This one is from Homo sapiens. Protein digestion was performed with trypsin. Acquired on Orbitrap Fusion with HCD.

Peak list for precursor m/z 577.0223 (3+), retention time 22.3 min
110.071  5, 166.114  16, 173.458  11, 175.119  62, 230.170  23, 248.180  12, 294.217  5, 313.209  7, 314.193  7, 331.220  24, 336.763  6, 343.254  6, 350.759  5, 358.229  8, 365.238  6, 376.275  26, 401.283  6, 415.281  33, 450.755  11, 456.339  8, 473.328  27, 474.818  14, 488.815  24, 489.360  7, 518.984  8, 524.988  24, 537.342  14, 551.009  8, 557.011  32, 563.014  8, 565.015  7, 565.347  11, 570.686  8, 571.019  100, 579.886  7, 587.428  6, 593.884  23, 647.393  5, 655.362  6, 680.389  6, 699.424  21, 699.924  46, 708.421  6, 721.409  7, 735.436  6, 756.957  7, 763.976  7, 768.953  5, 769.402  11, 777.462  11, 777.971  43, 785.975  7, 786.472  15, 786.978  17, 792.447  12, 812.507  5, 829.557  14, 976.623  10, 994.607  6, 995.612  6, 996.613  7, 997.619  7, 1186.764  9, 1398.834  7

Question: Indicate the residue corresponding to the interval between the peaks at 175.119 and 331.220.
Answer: Taking the difference yields 156.101, in agreement with arginine (R), residue mass 156.101.

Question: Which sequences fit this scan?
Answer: [+229.1629]-K[+229.1629]IEFPLPDRR 99%

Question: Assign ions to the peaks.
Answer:
y1: 175.119
y2: 331.220
y2^2: 166.114
y7^2: 450.755
b1: 587.428
b1^2: 294.217
b2^2: 350.759
b3: 829.557
b3^2: 415.281
b4: 976.623
b4^2: 488.815
b5^2: 537.342
b6: 1186.764
b6^2: 593.884
b8: 1398.834
b8^2: 699.924
b9^2: 777.971
y2-H2O: 313.209
y2-NH3: 314.193
p-H2O^3: 571.019
tag ion: 230.170

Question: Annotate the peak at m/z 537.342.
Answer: The peak at m/z 537.342 is b5^2: the first 5 residues (KIEFP), charge 2+.

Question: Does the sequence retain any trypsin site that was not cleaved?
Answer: Yes: after K1 and R9 (2 in all).